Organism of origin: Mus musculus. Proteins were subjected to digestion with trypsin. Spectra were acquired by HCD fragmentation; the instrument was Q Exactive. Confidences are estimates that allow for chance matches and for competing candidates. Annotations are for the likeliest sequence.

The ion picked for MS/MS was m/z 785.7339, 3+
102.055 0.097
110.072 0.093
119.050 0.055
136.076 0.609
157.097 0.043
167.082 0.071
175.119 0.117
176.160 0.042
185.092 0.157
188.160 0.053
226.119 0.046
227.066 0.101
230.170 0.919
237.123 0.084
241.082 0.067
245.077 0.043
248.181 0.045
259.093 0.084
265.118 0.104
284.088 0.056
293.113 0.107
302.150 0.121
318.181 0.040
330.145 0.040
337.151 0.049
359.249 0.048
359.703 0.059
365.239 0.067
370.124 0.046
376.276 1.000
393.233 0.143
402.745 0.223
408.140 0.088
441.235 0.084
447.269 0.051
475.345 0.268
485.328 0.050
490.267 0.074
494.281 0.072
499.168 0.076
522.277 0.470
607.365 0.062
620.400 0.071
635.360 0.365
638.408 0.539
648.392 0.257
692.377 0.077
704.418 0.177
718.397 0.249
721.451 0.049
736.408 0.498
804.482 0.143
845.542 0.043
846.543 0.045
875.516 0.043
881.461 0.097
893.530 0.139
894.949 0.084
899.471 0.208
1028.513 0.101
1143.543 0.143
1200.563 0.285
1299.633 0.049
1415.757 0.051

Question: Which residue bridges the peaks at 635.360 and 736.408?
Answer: The two peaks differ by 101.048; this matches threonine (T), residue mass 101.048.

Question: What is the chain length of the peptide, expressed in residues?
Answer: Residues: 16.

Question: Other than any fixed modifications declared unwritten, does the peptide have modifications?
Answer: Yes, as follows: a TMT 6/10/11-plex tag on the N-terminus and a TMT 6/10/11-plex tag on K15.

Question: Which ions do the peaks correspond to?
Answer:
mz,ion
102.055,imm. E
136.076,imm. Y
230.170,tag ion
365.239,a1
393.233,b1
408.140,YED internal
494.281,a2
522.277,b2
607.365,a3
620.400,YVK(+229.16) internal
635.360,b3
718.397,b4-H2O
736.408,b4
881.461,b5-H2O
899.471,b5
1028.513,b6
1143.543,b7
1200.563,b8
1299.633,b9

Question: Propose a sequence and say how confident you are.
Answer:
1. (+229.16)-YEITYEDGVATMYVK(+229.16)D [99%]

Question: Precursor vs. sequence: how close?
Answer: Computed m/z 785.7325, giving +1.7 ppm error.

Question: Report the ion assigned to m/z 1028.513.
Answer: The peak at m/z 1028.513 belongs to b6, i.e. the first 6 residues (YEITYE), charge 1+.

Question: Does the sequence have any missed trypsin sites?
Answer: The missed-cleavage count is 1, with no cut after K15.